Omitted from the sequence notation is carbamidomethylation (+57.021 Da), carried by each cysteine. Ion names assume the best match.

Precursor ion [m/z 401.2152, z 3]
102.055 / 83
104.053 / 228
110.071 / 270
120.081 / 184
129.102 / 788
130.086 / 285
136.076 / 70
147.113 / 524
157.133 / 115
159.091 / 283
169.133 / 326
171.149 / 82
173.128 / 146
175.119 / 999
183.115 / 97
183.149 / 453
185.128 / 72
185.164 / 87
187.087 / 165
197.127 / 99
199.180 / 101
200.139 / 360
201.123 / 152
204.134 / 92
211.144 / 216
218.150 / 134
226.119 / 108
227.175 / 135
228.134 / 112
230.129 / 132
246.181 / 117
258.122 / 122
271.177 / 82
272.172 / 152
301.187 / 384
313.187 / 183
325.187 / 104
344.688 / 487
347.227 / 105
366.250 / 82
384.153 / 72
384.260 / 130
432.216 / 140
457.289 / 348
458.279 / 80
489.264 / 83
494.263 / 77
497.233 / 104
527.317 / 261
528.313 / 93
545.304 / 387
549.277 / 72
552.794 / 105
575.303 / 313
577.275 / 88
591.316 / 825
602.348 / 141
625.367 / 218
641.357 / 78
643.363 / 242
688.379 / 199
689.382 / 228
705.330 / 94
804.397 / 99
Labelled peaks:
147.11	y1 +K
204.13	y2 +G
301.19	y3 +P
528.31	y5 +QV
625.37	y6 +P
313.19	y6^2
552.79	y10^2
197.13	b2 +PV
577.28	b5 +ENH
129.10	y1-18
130.09	y1-17
169.13	a2
549.28	a5
325.19	PQV internal
102.06	imm E
110.07	imm H
Sequences that fit: {"PVENHPQVPGK": "confident"}
PTMs: none
Bond coverage: 7 of 10
Neutral mass: 1200.624 Da
Peptide ends: one end was not made by the enzyme
Residues whose order the peaks leave open: E3-H5, Q7-V8

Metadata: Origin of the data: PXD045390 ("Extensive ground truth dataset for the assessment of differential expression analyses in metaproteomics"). Protein cleavage by trypsin. Tandem mass spectra were obtained on Orbitrap Exploris 480 by means of HCD fragmentation.